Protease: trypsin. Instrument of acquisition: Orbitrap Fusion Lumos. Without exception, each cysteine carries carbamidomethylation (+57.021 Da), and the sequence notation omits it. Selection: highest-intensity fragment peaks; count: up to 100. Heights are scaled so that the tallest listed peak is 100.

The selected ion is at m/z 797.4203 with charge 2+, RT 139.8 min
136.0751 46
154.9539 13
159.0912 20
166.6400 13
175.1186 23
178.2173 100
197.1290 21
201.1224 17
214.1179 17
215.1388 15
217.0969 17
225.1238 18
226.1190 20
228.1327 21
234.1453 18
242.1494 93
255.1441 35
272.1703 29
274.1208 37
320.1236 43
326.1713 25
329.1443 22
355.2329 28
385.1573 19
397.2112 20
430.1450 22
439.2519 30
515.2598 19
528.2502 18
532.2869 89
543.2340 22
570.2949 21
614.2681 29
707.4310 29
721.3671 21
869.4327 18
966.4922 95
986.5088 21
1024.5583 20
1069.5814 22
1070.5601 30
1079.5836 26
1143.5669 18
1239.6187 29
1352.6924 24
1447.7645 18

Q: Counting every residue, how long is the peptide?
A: A total of 13 residues.

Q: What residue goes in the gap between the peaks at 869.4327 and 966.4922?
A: They sit 97.0595 apart, and that matches proline (P) (residue mass 97.0528).

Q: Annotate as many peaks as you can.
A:
imm. Y: 136.0751
b2-NH3: 225.1238
y2: 234.1453
b2: 242.1494
b3: 355.2329
y3: 397.2112
int PVLE: 439.2519
b4: 515.2598
y4: 528.2502
int PVLEM: 570.2949
y7: 869.4327
y8: 966.4922
y9: 1079.5836
y10: 1239.6187
y11: 1352.6924

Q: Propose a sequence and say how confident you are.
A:
1) LQLCLPVLEMYSK, probability 0.99